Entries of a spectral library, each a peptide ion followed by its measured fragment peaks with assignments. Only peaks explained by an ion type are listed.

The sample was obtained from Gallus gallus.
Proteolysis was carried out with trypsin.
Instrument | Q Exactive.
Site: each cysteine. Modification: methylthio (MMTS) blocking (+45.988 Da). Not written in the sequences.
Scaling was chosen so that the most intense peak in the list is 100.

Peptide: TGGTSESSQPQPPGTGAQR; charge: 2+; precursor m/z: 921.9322
175.119  5 (y1)
226.118  5 (int. QP)
431.232  5 (y4)
515.208  7 (b6-H2O)
589.303  4 (y6)
602.240  5 (b7-H2O)
620.253  12 (b7)
686.351  14 (y7)
766.386  8 (y8-NH3)
783.410  86 (y8)
817.331  9 (b9-H2O)
835.340  7 (b9)
911.460  4 (y9)
1008.522  100 (y10)
1119.537  4 (y11-NH3)
1136.573  7 (y11)
1223.610  13 (y12)
1310.646  14 (y13)
Certainty: 0.99

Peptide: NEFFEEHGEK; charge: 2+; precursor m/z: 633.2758
102.055  37 (Imm-E)
110.071  41 (Imm-H)
120.081  100 (Imm-F)
147.112  51 (y1)
216.098  83 (a2)
333.176  28 (y3)
391.161  29 (b3)
470.238  46 (y4)
599.279  23 (y5)
728.318  48 (y6)
875.388  84 (y7)
1022.455  68 (y8)
Certainty: 0.99

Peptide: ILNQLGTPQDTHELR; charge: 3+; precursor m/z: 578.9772
101.071  9 (Imm-Q)
110.072  15 (Imm-H)
227.175  20 (b2)
288.203  14 (y2)
356.193  16 (int. LNQ)
498.249  100 (y8++)
548.774  9 (y9++)
554.303  8 (y4)
568.279  16 (y10-H2O++)
577.283  11 (y10++)
655.353  19 (y5)
770.379  22 (y6)
898.437  14 (y7)
995.490  62 (y8)
1153.560  29 (y10)
1266.641  10 (y11)
Certainty: 0.99